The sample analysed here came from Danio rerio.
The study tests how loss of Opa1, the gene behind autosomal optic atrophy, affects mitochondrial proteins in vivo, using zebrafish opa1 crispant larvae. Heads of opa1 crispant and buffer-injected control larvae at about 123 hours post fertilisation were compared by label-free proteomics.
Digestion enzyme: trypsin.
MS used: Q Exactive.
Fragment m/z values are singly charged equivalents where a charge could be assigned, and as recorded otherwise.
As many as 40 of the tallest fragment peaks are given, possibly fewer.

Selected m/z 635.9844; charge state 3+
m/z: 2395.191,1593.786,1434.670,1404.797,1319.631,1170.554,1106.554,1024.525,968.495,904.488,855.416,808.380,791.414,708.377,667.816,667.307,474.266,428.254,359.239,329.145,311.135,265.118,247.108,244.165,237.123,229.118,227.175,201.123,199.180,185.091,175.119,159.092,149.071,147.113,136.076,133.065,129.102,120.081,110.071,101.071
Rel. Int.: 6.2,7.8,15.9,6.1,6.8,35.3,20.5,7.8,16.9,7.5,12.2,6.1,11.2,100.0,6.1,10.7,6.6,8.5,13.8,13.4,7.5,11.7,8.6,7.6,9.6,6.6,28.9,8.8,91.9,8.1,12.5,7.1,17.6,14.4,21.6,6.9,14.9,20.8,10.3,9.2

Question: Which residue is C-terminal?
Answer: Arginine [R].

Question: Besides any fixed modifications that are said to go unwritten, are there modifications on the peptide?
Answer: Yes. On the peptide: oxidation on M11.

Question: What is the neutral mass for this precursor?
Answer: 1904.931 Da [(m/z − 1.00728) × 3].

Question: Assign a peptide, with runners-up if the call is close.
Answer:
1. LLSGTTYSDLM(+15.99)PHDLAR: confident, 99%

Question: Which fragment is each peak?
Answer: y1 (175.119); y3 (359.239); y4 (474.266); y6 (708.377); y7 (855.416); y8 (968.495); y10 (1170.554); y11^2 (667.307); y12 (1434.670); b2 (227.175); y7-64 (791.414); y10-64 (1106.554); a2 (199.180); int(LS) (201.123); int(DL) (229.118); int(TY-28) (237.123); int(TY-18) (247.108); int(TY) (265.118); imm(H) (110.071); imm(Y) (136.076)

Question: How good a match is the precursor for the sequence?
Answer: The m/z calculates to 635.9840, so the error is +0.6 ppm.

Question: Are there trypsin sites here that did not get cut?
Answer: Missed cleavages: none.

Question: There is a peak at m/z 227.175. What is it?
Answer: m/z 227.175: b2, the first 2 residues (LL), charge 1+.

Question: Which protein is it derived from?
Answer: Trifunctional enzyme subunit beta, mitochondrial (hadhb, Q7ZTH6), residues 62 to 78.